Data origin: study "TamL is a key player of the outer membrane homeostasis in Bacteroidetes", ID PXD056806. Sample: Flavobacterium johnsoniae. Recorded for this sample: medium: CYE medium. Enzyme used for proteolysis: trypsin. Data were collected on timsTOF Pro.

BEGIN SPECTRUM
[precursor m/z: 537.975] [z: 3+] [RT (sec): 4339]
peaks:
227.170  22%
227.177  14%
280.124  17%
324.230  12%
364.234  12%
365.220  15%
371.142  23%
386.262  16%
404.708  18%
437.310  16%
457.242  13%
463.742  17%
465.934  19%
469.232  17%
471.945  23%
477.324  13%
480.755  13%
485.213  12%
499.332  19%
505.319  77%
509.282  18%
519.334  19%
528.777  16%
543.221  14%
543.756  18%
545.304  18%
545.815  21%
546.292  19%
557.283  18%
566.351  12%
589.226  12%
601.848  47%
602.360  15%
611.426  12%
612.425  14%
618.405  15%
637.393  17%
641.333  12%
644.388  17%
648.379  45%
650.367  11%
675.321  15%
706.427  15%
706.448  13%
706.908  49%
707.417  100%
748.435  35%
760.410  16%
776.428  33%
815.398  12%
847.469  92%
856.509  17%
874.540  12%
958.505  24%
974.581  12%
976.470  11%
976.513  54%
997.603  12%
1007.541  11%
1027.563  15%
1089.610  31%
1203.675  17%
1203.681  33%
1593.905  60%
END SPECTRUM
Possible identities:
#1 QAPIIIEAQEMLKK, almost certain
Mods: none | Chemical formula: C72H126N18O21S | Bond coverage: 8 of 13 | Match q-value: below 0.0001 | Protein's organism: Flavobacterium johnsoniae | Observed mass: 1610.903 Da
Interpreted peaks: 519.334: y4 | 648.379: y5 | 776.428: y6 | 847.469: y7 | 976.513: y8 | 1089.610: y9 | 545.304: y9 2+ | 601.848: y10 2+ | 706.908: y12 2+ | 958.505: y8-H2O | 280.124: b3-NH3 | 505.319: b5-H2O | 618.405: b6-H2O | 748.435: b7-NH3 | 324.230: PII internal | 437.310: PIII internal | 637.393: PIIIEA internal